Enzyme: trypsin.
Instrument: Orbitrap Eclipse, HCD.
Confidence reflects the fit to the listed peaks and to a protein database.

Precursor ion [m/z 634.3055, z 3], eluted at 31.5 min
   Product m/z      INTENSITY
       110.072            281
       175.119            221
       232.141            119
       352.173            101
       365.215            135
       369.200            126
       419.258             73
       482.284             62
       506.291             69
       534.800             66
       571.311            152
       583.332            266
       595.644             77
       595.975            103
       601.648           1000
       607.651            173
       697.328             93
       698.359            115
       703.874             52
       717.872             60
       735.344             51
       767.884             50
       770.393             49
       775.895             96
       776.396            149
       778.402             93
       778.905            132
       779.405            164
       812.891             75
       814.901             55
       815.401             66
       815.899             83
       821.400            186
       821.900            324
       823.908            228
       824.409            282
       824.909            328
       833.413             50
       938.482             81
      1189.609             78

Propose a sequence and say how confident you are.
[+304.2071]-NSC[+57.0215]S[+79.9663]LTRDTIHGR
ID confidence: 95%

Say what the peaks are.
110.072,imm(H)
175.119,y1
232.141,y2
352.173,y3-NH3
369.200,y3
419.258,b1
482.284,y4
506.291,b2
534.800,y9++
583.332,y5
601.648,precursor-H3PO4+++
698.359,y6
717.872,b10-H3PO4++
735.344,b4-H3PO4
938.482,y8-NH3

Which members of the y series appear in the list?
y1, y2, y3, y4, y5, y6 and y9.

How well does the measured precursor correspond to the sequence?
Error 0.0 ppm vs. calculated m/z 634.3055.